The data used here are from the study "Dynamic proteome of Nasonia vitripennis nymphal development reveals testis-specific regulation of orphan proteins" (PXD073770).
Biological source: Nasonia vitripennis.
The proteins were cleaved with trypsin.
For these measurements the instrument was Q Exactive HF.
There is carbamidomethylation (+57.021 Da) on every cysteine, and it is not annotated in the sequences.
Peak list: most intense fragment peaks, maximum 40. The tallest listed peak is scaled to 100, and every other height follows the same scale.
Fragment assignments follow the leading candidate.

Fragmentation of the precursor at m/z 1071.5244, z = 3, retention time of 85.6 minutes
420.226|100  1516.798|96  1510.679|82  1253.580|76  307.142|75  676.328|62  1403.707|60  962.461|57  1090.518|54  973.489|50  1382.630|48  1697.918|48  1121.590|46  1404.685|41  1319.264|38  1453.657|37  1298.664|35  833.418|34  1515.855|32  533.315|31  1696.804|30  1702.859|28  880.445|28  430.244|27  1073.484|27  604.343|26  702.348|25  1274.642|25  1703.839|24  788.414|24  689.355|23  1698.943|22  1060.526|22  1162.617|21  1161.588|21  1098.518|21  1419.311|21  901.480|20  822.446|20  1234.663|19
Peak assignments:
307.14 y(2)
420.23 y(3)
533.32 y(4)
604.34 y(5)
833.42 y(7)
962.46 y(8)
1090.52 y(9)
1253.58 y(10)
1382.63 y(11)
1453.66 y(12)
1510.68 y(13)
676.33 b(6)
973.49 b(9)
1060.53 b(10)
1161.59 b(11)
1274.64 b(12)
1403.71 b(13)
702.35 b(13) 2+
1516.80 b(14)
1702.86 b(15)
880.45 b(16) 2+
1073.48 y(9)-NH3
Best hit: KFDLGDPSISTLELWGAEYQENDAILCK (almost certain)
Cleavages seen: 18 of 27
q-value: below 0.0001
From protein: Phosphoribosylformylglycinamidine synthase (A0A7M7QV66)
Taxon: Nasonia vitripennis
Observed mass: 3211.551 Da
Residues whose order the peaks leave open: K1-D6, P7-I9, N22-D23, C27-K28